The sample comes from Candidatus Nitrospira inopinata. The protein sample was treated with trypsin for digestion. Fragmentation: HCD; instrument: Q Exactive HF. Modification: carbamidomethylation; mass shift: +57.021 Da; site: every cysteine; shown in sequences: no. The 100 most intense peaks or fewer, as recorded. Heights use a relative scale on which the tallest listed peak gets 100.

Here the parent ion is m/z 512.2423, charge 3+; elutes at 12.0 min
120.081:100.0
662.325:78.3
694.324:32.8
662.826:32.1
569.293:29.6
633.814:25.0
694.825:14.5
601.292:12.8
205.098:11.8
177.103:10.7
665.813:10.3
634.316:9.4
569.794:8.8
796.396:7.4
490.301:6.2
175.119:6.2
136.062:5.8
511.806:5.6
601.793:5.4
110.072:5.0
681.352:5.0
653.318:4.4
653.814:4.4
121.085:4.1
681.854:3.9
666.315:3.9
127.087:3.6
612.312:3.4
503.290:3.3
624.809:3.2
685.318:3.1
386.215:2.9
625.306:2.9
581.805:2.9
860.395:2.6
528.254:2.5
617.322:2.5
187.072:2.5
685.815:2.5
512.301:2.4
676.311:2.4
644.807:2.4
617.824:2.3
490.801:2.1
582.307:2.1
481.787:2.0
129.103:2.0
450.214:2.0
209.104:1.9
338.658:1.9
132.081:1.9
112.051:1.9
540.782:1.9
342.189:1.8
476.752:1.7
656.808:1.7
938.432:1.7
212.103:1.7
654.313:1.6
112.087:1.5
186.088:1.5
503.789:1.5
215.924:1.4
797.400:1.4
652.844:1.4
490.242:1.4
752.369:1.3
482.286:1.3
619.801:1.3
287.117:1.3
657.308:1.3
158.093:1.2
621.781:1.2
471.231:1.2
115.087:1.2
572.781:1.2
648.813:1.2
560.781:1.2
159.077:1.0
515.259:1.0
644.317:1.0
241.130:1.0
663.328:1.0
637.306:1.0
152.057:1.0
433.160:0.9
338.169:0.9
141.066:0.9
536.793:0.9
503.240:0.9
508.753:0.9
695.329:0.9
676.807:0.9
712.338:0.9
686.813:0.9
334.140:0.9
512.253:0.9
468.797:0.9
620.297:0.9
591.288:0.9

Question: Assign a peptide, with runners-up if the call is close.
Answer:
* FGEGQRPSPEQM(+15.99)R (prob. 99%)

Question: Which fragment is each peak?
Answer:
imm(R-NH3)	112.087
imm(F)	120.081
imm(F) M+1	121.085
y1-NH3	158.093
int GE-CO	159.077
y1	175.119
a2	177.103
int GQ	186.088
int GE	187.072
b2	205.098
b3	334.140
b6^2	338.169
y5^2	338.658
int GQR	342.189
y3-CH4SO	386.215
y3	450.214
int EGQR	471.231
y8-CH4SO^2	476.752
y8^2	508.753
y4-CH4SO	515.259
y9-CH4SO^2	540.782
y10-CH4SO^2	569.293
y10-CH4SO^2 M+1	569.794
y9^2	572.781
y10^2	601.292
y10^2 M+1	601.793
y5-CH4SO	612.312
y11-CH4SO^2	633.814
y11-CH4SO^2 M+1	634.316
y11-H2O^2	656.808
y11-H2O^2 M+1	657.308
y12-CH4SO^2	662.325
y12-CH4SO^2 M+1	662.826
y12-CH4SO^2 M+2	663.328
y11^2	665.813
y11^2 M+1	666.315
y5	676.311
y12-H2O^2	685.318
y12-H2O^2 M+1	685.815
y12^2	694.324
y12^2 M+1	694.825
y12^2 M+2	695.329
y7-CH4SO	796.396
y7-CH4SO M+1	797.400
y7	860.395

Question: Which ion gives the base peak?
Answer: m/z 120.081 corresponds to imm(F), i.e. the immonium ion of phenylalanine.

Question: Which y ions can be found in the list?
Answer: y1, y3, y5, y7, y8, y9, y10, y11 and y12.

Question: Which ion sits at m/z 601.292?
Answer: The ion y10^2 accounts for m/z 601.292: the last 10 residues (GQRPSPEQMR), charge 2+.

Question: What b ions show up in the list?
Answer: b2, b3 and b6.